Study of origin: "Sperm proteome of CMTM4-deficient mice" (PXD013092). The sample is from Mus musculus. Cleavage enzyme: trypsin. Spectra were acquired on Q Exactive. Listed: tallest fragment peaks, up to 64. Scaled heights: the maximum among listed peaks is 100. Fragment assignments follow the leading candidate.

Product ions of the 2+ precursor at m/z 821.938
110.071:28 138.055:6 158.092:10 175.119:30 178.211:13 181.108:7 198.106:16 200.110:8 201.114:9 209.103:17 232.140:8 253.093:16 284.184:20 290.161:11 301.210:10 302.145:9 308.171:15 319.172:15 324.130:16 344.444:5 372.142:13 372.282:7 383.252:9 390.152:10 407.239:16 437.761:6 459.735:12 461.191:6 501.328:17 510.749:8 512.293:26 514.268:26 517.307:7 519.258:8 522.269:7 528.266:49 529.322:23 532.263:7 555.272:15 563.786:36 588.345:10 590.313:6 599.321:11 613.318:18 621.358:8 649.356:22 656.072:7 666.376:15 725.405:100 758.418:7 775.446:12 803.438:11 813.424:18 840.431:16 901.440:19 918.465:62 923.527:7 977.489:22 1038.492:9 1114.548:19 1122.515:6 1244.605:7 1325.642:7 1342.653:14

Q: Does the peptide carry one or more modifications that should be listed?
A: Yes, it carries an iTRAQ 4-plex tag on the N-terminus.

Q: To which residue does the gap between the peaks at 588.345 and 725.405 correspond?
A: The gap amounts to 137.060; the matching residue is histidine (H) at residue mass 137.059.

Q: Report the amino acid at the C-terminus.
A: That is arginine (R).

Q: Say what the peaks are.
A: 110.071 -> imm(H), 158.092 -> y1-NH3, 175.119 -> y1, 181.108 -> int(HA-CO), 209.103 -> int(HA), 232.140 -> y2, 253.093 -> int(HD), 301.210 -> b1, 302.145 -> y3-NH3, 308.171 -> int(HAV), 319.172 -> y3, 324.130 -> int(DHA), 372.282 -> a2, 383.252 -> b2-NH3, 390.152 -> int(HHD), 407.239 -> int(HAVV), 459.735 -> b6++, 461.191 -> int(HDHA), 501.328 -> a3, 512.293 -> b3-NH3, 517.307 -> y5, 519.258 -> b7-H2O++, 528.266 -> b7++, 529.322 -> b3, 555.272 -> b8-NH3++, 563.786 -> b8++, 588.345 -> y6, 613.318 -> b9++, 649.356 -> b4-NH3, 666.376 -> b4, 725.405 -> y7, 775.446 -> a5, 803.438 -> b5, 813.424 -> precursor-NH3++, 840.431 -> y8, 901.440 -> b6-NH3, 918.465 -> b6, 977.489 -> y9, 1038.492 -> b7-NH3, 1114.548 -> y10, 1325.642 -> y12-NH3, 1342.653 -> y12

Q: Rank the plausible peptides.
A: (itraq4)-RVEHHDHAVVSGR
Estimated confidence: firm

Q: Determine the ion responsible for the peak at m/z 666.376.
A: What appears at m/z 666.376 is b4, namely the first 4 residues (RVEH), charge 1+.

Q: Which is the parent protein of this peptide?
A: Apoptosis-inducing factor 1, mitochondrial (Aifm1, Q9Z0X1), residues 450 to 462 (shared; other genes: 1).

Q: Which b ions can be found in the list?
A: b1, b3, b4, b5, b6, b7, b8 and b9.

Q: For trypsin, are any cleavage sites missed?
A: 1, on the C-terminal side of R1.